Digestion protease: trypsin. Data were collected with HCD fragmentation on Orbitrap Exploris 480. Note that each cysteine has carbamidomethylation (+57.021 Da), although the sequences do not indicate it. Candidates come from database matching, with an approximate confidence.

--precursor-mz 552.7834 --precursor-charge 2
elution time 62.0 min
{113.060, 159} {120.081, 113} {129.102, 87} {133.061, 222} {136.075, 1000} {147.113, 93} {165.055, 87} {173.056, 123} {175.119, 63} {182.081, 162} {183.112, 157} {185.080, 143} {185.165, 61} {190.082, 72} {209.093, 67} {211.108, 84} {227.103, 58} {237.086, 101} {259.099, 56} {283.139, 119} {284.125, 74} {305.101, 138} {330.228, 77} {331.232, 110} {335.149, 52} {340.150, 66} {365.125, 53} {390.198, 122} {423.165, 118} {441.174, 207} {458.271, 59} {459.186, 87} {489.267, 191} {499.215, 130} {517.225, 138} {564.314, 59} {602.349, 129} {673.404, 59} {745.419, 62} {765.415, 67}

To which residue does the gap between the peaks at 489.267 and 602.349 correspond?
Observed difference: 113.082. Matching residue: leucine or isoleucine (L/I). Residue mass: 113.084.

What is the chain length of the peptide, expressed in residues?
Number of residues: 9.

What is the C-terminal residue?
K, lysine.

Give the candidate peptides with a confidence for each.
- [Gln->pyro-Glu]-QVEYLVNEK (99%)

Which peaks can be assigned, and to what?
y1 = 147.11; y3 = 390.20; y4 = 489.27; y5 = 602.35; y6 = 765.42; b2 = 211.11; b3 = 340.15; y1-H2O = 129.10; a2 = 183.11; Imm-Y = 136.08

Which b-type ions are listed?
b2 and b3.

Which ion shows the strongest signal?
What appears at m/z 136.075 is Imm-Y, namely the immonium ion of tyrosine.

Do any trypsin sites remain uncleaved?
Zero missed sites.

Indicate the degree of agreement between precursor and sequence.
Calculated m/z: 552.7822; error: +2.1 ppm.